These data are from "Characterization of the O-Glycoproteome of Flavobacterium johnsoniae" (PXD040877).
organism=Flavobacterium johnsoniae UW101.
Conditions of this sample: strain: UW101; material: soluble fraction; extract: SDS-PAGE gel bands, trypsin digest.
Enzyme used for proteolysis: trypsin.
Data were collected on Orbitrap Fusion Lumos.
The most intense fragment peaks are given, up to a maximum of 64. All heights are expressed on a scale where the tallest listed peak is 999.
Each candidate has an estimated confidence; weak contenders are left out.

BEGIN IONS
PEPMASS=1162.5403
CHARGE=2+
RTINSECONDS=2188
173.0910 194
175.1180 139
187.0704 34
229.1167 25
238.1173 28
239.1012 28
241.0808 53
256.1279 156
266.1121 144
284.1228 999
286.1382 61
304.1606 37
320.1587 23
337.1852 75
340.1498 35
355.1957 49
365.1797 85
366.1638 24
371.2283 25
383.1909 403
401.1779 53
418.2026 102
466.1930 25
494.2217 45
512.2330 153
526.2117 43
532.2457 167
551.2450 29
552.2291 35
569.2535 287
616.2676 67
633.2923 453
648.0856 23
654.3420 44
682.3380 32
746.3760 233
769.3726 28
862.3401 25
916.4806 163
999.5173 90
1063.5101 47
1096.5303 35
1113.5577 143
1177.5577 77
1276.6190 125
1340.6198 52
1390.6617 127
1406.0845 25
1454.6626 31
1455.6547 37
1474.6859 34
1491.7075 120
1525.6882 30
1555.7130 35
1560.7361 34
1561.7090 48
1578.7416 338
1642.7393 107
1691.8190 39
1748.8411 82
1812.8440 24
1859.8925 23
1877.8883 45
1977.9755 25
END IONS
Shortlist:
1) (+26)-EQVEGISTNYNM(ox)GLITNNER	0.90
PTMs: an acetaldehyde adduct on the N-terminus and oxidation on M12 | Intensity explained: 87% | Backbone bonds with an ion: 17 of 19 | Source protein: DNA-directed RNA polymerase subunit beta' (rpoC, A5FIJ4) | Position in protein: 679-698 | Taxon: Flavobacterium johnsoniae | Observed mass: 2323.066 Da | Order not shown by the fragments: E1-Q2, G13-L14
Marked peaks:
mz,ion
175.12,y1
187.07,int. EG
229.12,int. VE
256.13,a2
266.11,b2-H2O
284.12,b2
286.14,int. VEG
304.16,y2
355.20,a3
365.18,b3-H2O
366.16,b3-NH3
383.19,b3
401.18,y3-NH3
418.20,y3
466.19,int. STNY
494.22,b4-H2O
512.23,b4
532.25,y4
551.25,b5-H2O
552.23,b5-NH3
569.25,b5
616.27,y5-NH3
633.29,y5
654.34,a6
682.34,b6
746.38,y6
769.37,b7
916.48,y8
999.52,y9-CH4SO
1063.51,y9
1113.56,y10-CH4SO
1177.56,y10
1276.62,y11-CH4SO
1340.62,y11
1390.66,y12-CH4SO
1454.66,y12
1455.65,y12 13C
1491.71,y13-CH4SO
1555.71,y13
1578.74,y14-CH4SO
1642.74,y14
1691.82,y15-CH4SO
1748.84,y16-CH4SO
1812.84,y16
1877.89,y17-CH4SO